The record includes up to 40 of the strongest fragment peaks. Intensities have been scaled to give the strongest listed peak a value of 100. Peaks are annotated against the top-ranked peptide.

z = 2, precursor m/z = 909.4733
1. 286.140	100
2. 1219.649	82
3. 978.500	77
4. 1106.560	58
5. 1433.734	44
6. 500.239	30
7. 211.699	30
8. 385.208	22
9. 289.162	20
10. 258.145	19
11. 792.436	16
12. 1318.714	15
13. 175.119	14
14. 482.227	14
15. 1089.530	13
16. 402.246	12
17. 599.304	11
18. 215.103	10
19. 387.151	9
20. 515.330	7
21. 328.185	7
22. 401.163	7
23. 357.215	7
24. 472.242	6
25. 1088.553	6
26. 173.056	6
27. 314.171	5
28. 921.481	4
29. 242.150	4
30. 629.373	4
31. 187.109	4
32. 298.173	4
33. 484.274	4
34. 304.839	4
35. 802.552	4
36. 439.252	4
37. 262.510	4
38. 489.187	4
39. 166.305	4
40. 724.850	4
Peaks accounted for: y1 +R at 175.119; y2 +N at 289.162; y3 +L at 402.246; y4 +L at 515.330; y5 +N at 629.373; y6 +Y at 792.436; y7 +E at 921.481; y8 +G at 978.500; y9 +Q at 1106.560; y10 +L at 1219.649; y11 +V at 1318.714; y12 +D at 1433.734; b2 +DG at 173.056; b3 +L at 286.140; b4 +V at 385.208; b5 +D at 500.239; b6 +V at 599.304; y9-H2O at 1088.553; y9-NH3 at 1089.530; b5-H2O at 482.227; a3 at 258.145; a4 at 357.215; a5 at 472.242; int(VD-CO) at 187.109; int(VD) at 215.103; int(LQ) at 242.150; int(VDV) at 314.171; int(LVD) at 328.185
Possible peptides:
1) DGLVDVLQGEYNLLNR (almost certain)
PTMs: none | Monoisotopic mass: 1816.9319 Da | Precursor mass error: +0.1 ppm | Backbone bonds with an ion: 14 of 15 | Order not shown by the fragments: D1-G2

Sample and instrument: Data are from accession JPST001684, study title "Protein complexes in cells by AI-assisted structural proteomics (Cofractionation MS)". Species of origin: Bacillus subtilis subsp. subtilis str. 168. Experimental condition: strain: 168. Digestion protease: trypsin. The instrument in this experiment was Q Exactive.